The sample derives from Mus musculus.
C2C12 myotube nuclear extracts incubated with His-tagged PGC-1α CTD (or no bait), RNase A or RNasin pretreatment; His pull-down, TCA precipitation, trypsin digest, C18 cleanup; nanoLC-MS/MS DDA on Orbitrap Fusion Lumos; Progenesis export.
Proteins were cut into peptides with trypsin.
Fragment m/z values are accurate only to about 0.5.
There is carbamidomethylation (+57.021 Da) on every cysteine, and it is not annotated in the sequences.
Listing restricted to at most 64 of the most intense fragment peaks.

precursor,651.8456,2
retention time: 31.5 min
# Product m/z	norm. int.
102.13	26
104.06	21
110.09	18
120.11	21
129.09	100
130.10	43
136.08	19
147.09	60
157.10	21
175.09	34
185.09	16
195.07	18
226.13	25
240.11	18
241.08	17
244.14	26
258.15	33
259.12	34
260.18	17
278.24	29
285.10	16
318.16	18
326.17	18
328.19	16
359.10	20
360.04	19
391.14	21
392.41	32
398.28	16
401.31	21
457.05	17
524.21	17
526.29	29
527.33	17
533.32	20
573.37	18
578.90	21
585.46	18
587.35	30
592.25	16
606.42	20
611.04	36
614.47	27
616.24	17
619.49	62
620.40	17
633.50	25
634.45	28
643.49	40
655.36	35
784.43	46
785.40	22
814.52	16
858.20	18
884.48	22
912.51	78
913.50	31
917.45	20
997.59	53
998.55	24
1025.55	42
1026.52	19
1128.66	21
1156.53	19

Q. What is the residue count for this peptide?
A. 10 residues in total.

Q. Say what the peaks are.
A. 104.06: imm M, 129.09: a1, 147.09: y1, 278.24: y2, 285.10: b2, 328.19: b5²⁺, 391.14: y3, 398.28: b3, 526.29: b4, 655.36: b5, 784.43: b6, 785.40: b6+i, 884.48: a7, 912.51: b7, 913.50: b7+i, 1025.55: b8, 1026.52: b8+i, 1156.53: b9

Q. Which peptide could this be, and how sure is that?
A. RQLQEEQLMK, 0.99